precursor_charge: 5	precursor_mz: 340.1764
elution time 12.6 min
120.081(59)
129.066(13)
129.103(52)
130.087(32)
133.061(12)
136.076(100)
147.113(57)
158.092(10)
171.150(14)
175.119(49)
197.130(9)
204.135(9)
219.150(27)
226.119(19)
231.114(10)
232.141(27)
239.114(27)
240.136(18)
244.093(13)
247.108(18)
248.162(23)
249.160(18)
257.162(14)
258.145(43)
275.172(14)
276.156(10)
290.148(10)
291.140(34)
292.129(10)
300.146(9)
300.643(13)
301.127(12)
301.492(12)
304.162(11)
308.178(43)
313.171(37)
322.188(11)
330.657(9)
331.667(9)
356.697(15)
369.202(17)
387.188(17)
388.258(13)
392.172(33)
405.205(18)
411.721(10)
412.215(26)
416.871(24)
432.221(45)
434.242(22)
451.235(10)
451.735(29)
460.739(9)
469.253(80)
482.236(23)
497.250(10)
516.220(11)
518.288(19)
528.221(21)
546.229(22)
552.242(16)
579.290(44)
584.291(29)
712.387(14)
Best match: TTHYGSLPQKSQHGR (99%)
Modifications: none; Error: +0.9 ppm; Backbone bonds with an ion: 6 of 14; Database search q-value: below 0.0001; Organism: Mus musculus; Precursor neutral mass: 1695.846 Da; Stretches of unproven order: T1-L7, P8-Q9, S11-Q12
Peak assignments: immonium Y (136.08), y1-17 (158.09), y1 (175.12), y2 (232.14), int. GSL-18 (240.14), int. GSL (258.15), y8^3+ (313.17), y6^2+ (356.70), y3 (369.20), y7-18^2+ (411.72), y7-17^2+ (412.22), y8-17^2+ (460.74), y8^2+ (469.25), y5 (584.29), y6 (712.39)

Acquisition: The sample is from Mus musculus. Experimental condition: material: brain tryptic digest; dose: 100 ng peptide injected. Proteolytic enzyme: trypsin. Peptides were fragmented with HCD and the spectra were recorded on Q Exactive.